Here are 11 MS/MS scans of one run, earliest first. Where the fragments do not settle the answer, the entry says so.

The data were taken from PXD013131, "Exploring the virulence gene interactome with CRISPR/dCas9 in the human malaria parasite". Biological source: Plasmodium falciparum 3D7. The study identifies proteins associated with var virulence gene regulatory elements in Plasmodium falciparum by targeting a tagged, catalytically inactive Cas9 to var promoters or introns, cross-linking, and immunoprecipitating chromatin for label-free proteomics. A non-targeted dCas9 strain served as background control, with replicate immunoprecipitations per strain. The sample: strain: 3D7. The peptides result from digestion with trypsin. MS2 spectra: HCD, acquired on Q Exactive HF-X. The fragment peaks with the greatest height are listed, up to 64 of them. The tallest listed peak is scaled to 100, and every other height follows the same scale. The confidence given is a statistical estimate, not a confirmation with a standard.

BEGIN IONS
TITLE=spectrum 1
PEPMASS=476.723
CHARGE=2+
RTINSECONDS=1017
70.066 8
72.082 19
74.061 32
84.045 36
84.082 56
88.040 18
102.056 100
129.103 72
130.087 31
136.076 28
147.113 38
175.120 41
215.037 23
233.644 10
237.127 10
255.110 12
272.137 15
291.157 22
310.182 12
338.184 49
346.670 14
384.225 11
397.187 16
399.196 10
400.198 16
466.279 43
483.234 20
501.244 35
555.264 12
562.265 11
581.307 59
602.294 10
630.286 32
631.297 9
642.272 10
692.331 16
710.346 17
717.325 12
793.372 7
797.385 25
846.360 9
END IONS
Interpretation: TGTHNMYK with an M+1 precursor (prob. 99%)
Molecular formula: C40H62N12O13S | Intensity explained: 33%
Peak assignments:
74.06: a1
84.08: imm K-NH3
129.10: y1-H2O
130.09: y1-NH3
136.08: imm Y
147.11: y1
310.18: y2
346.67: y5++
397.19: b4
555.26: y4
642.27: b6
692.33: y5
793.37: y6

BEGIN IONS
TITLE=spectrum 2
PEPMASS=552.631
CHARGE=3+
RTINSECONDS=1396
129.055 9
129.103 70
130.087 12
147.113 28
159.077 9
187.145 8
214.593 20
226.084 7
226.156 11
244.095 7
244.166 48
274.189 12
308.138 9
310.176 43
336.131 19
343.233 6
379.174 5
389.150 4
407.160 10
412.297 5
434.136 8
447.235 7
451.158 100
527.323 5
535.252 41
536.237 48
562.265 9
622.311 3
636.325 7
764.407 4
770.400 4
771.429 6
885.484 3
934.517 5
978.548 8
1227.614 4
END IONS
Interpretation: KALVDENNGENKVPK with an M+1 precursor (prob. 99%)
Molecular formula: C70H119N21O25 | Intensity explained: 33%
Peak assignments:
129.10: y1-H2O
130.09: y1-NH3
147.11: y1
226.16: y2-H2O
244.17: y2
343.23: y3
412.30: b4
527.32: b5
622.31: y11++
770.40: b7
771.43: y7
885.48: y8

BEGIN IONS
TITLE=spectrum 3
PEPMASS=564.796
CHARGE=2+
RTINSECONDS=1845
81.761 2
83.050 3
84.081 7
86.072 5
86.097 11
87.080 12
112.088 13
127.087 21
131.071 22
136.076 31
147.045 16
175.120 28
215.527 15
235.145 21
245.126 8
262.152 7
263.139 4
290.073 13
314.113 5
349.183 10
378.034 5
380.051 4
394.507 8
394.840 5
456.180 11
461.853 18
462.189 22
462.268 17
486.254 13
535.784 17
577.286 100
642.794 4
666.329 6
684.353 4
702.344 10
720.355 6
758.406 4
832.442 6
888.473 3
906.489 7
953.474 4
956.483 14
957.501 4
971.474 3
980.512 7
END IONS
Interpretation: MKKYDISSR with an M+1 precursor (prob. 90%)
Molecular formula: C48H82N14O15S | Intensity explained: 43%
Peak assignments:
84.08: imm K-NH3
86.10: imm L/I
112.09: imm R-NH3
136.08: imm Y
175.12: y1
245.13: y2-NH3
262.15: y2
349.18: y3
462.27: y4
577.29: y5
666.33: b5
953.47: b8

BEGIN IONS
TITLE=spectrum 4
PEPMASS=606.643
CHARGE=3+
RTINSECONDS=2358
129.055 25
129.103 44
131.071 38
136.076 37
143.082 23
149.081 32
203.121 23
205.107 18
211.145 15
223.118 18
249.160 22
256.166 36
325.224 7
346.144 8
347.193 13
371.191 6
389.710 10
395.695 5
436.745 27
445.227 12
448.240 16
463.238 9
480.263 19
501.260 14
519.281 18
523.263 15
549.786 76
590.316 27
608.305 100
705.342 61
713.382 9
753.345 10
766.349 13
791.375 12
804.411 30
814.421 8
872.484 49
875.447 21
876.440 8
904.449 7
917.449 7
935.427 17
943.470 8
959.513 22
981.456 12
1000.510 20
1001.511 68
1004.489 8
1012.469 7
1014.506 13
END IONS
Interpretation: T[Dehydrated]LKGETTTEAVDAATAEK (prob. 30%) or TLKGE[Dehydrated]TTTEAVDAATAEK (prob. 15%) or TLKGETT[Dehydrated]TEAVDAATAEK (prob. 15%) or TLKGET[Dehydrated]TTEAVDAATAEK (prob. 15%)
These differ only in where the modification sits.
Peak assignments (top candidate):
129.10: y1-H2O
325.22: b3
347.19: y3
448.24: y4
463.24: b9-H2O++
519.28: y5
590.32: y6
705.34: y7
713.38: b7
804.41: y8
875.45: y9
943.47: b9
1004.49: y10
1014.51: b10

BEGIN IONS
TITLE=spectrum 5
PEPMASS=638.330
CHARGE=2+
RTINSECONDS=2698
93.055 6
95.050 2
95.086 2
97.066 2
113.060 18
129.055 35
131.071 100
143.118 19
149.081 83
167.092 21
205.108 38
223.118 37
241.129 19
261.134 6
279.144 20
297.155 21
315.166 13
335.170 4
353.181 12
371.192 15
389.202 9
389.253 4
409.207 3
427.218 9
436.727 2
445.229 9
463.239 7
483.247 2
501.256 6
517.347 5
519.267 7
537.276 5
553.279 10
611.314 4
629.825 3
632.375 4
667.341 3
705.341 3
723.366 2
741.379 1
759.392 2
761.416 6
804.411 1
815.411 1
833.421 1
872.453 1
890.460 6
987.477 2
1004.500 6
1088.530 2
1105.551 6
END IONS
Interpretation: GLTNEEDKTIR (prob. 90%)
Molecular formula: C52H90N16O21 | Intensity explained: 12%
Peak assignments:
143.12: a2
389.25: y3
436.73: y7-H2O++
517.35: y4
553.28: y9++
632.38: y5
761.42: y6
872.45: y7-H2O
890.46: y7
987.48: y8-NH3
1004.50: y8
1088.53: y9-NH3
1105.55: y9

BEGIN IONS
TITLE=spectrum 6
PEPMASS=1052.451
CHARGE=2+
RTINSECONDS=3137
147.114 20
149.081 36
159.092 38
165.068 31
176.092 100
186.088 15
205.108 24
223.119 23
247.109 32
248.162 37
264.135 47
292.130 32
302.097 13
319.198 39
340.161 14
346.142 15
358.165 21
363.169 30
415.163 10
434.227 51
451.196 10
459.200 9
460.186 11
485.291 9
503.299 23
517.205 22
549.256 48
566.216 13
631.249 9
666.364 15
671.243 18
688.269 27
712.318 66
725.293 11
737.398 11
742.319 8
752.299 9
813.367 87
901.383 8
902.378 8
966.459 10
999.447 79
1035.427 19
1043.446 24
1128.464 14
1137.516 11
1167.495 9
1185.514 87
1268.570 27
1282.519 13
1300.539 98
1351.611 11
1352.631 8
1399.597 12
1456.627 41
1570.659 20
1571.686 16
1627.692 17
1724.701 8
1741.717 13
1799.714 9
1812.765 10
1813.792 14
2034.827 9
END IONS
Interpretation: QYANGNGVDGEWTYDDATK (prob. 75%)
Peak assignments:
147.11: y1
159.09: imm W
186.09: AN internal
248.16: y2
264.14: a2
292.13: b2
302.10: DGE internal
319.20: y3
346.14: b3-NH3
363.17: b3
434.23: y4
451.20: WTY internal
459.20: b4-H2O
460.19: b4-NH3
517.21: b5-NH3
549.26: y5
631.25: b6-NH3
688.27: b7-NH3
712.32: y6
813.37: y7
901.38: b9-H2O
902.38: b9-NH3
999.45: y8
1043.45: precursor-H2O++
1167.50: y10-H2O
1185.51: y10
1282.52: y11-H2O
1300.54: y11
1399.60: y12
1456.63: y13
1570.66: y14
1627.69: y15
1724.70: y16-NH3
1812.77: y17

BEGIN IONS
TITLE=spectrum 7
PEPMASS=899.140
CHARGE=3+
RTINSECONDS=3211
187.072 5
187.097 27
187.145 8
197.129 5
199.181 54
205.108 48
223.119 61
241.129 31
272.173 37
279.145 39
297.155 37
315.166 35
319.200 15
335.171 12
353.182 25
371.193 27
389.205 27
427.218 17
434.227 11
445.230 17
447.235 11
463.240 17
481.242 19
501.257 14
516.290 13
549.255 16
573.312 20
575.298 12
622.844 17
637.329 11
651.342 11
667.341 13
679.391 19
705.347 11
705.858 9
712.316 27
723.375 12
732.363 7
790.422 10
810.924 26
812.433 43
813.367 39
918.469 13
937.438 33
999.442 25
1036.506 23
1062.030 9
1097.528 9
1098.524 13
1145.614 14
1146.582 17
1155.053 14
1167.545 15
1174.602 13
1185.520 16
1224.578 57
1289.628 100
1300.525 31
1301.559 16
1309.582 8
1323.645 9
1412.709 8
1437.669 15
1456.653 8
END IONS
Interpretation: LIPAKEHGAVQINVGMVDANGVYNGK with an M+1 precursor (prob. 90%)
Molecular formula: C118H192N34O36S | Intensity explained: 17%
Peak assignments:
199.18: a2
481.24: y4
637.33: y6
937.44: y9
1036.51: y10
1167.55: y11
1224.58: y12
1323.65: y13
1437.67: y14

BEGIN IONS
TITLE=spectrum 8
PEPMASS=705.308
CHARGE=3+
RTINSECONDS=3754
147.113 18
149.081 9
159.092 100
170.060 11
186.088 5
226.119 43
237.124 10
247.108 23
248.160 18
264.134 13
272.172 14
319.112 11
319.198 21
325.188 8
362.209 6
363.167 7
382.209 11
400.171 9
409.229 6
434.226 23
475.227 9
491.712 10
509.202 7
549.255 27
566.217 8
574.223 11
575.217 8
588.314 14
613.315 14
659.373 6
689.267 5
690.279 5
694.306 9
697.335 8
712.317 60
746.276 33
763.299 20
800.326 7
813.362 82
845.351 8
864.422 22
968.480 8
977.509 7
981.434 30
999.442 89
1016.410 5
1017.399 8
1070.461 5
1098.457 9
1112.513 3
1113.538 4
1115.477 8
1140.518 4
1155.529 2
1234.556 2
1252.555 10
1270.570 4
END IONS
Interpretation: QYANDNGVD[Dehydrated]GVWTYDDATK (prob. 85%)
Molecular formula: C92H128N24O34 | Intensity explained: 66%
Peak assignments:
147.11: y1
159.09: imm W
186.09: AN internal
248.16: y2
264.13: a2
319.20: y3
363.17: b3
434.23: y4
491.71: y8-NH3++
549.26: y5
574.22: b5-H2O
694.31: y6-H2O
712.32: y6
746.28: b7-NH3
763.30: b7
813.36: y7
845.35: b8-NH3
981.43: y8-H2O
999.44: y8
1016.41: b10
1098.46: b11-NH3
1115.48: b11
1155.53: y10
1252.56: y11

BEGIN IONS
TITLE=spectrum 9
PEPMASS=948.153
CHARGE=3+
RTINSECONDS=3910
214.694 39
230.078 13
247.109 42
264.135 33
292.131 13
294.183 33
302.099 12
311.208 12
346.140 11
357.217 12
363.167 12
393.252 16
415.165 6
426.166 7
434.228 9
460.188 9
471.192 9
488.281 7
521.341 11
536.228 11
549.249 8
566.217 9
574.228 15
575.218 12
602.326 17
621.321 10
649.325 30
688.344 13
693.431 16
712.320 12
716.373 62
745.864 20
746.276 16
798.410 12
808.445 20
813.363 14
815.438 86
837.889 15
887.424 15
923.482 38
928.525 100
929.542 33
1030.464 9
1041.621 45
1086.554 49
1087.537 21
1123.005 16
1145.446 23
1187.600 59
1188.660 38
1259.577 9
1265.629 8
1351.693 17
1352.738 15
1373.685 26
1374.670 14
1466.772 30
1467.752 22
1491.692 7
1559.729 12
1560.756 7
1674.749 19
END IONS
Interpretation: KDEYLKENQNIDYFILVNNNQVK with an M+1 precursor (prob. 99%)
Molecular formula: C127H197N33O41 | Intensity explained: 37%
Peak assignments:
357.22: y3-NH3
426.17: DYF internal
471.19: NNNQ internal
488.28: y4
536.23: b4
602.33: y5
649.33: b5
688.34: b11++
716.37: y6
745.86: b12++
798.41: y7-NH3
815.44: y7
928.53: y8
1041.62: y9
1188.66: y10
1466.77: y12

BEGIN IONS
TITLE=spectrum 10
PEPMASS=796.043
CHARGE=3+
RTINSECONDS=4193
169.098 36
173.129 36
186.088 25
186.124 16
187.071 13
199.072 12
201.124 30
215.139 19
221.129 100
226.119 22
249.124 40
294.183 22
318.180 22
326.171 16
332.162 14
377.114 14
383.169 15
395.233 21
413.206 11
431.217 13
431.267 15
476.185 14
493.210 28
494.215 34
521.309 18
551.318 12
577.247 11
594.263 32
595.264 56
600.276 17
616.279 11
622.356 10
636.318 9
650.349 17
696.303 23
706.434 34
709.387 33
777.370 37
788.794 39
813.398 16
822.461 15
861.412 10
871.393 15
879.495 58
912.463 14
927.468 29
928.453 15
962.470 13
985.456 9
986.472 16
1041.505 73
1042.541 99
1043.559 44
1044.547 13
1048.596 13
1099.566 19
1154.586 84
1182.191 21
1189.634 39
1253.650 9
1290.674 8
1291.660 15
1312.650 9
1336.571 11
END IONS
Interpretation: NDKNQGVDM[Oxidation]NVLNNYENLFK with an M+1 precursor (prob. 90%)
Molecular formula: C101H157N29O36S | Intensity explained: 18%
Peak assignments:
294.18: y2
521.31: y4
600.28: b5
616.28: b11++
650.35: y5
871.39: b8
927.47: y7
1041.51: y8
1154.59: y9
1253.65: y10

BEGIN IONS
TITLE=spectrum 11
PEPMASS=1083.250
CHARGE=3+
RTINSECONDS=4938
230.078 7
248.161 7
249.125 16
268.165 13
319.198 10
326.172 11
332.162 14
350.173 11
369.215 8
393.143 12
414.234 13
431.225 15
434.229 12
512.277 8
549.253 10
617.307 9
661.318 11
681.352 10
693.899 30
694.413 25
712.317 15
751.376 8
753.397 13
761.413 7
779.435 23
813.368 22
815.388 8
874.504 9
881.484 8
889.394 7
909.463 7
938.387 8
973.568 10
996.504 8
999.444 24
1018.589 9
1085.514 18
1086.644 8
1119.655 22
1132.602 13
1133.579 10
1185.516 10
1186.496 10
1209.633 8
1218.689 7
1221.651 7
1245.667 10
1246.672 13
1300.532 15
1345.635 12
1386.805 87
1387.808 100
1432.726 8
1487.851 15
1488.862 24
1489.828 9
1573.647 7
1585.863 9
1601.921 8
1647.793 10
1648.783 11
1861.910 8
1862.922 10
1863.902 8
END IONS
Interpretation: TFTVTEKPEVIDASELTPAVTTYKLVIN[Ammonia-loss]GK (prob. 35%)
Peak assignments:
249.13: b2
268.17: PAV internal
326.17: PEV internal
332.16: b3-H2O
350.17: b3
369.22: TPAV internal
414.23: y4
431.23: b4-H2O
661.32: b6-H2O
693.90: y13++
751.38: b14-NH3++
815.39: b15-H2O++
1018.59: y9
1119.66: y10
1132.60: b10
1218.69: y11
1245.67: b11
1246.67: b11 13C
1386.81: y13
1387.81: y13 13C
1487.85: y14
1488.86: y14 13C
1647.79: b15
1648.78: b15 13C
1861.91: b17
1862.92: b17 13C